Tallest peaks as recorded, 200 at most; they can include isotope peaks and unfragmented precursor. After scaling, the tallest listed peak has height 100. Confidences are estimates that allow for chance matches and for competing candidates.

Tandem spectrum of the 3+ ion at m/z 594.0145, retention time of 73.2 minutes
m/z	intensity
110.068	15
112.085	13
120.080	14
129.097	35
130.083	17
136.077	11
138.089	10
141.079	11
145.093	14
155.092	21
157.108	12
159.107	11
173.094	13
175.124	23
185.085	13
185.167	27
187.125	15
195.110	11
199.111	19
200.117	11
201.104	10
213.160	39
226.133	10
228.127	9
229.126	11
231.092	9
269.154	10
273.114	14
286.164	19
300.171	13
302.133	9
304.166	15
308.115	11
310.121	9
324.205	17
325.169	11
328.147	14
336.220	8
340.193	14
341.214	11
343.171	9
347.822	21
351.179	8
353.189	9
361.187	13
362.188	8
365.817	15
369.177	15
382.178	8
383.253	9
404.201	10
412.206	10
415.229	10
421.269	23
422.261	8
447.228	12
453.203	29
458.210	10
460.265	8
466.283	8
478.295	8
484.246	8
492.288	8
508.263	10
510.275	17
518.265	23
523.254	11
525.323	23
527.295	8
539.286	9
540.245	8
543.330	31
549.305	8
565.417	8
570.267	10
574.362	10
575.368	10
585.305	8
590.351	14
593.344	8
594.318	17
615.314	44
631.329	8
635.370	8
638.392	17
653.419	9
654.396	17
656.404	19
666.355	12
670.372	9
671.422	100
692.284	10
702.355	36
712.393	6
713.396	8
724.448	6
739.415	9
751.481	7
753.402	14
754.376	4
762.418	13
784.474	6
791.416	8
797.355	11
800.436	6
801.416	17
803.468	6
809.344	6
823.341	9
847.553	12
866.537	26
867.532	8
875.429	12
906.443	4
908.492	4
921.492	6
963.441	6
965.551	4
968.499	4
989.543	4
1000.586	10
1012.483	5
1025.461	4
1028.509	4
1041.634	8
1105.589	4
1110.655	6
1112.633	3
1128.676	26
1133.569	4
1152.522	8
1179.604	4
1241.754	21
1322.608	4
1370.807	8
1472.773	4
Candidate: ATELKLPLLVSPASGGAR
How sure: 99%
Modified residues: none
Molecular formula: C79H138N22O24
Calculated monoisotopic mass: 1779.0254 Da
Precursor mass error: -2.1 ppm
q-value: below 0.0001
Source protein: Acetyl-CoA carboxylase beta subunit (Cgl0831, H7C6C3)
Position in protein: 104-121
Taxon: Corynebacterium glutamicum
Order not fixed by the main ion series: A1-T2, L4-L6, P7-L8, S14-A17
Fragment ions:
  112.085 imm(R-NH3)
  145.093 a2
  157.108 y1-H2O
  173.094 b2
  229.126 y2-NH3
  302.133 b3
  343.171 y4-NH3
  447.228 y5
  518.265 y6
  574.362 b11-H2O++
  615.314 y7
  638.392 b6-H2O
  656.404 b6
  702.355 y8
  801.416 y9
  803.468 b17++
  866.537 b8

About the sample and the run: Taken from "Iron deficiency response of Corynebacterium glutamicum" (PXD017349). The sample was sourced from Corynebacterium glutamicum ATCC 13032. For digestion, trypsin was used. Instrument | TripleTOF 6600.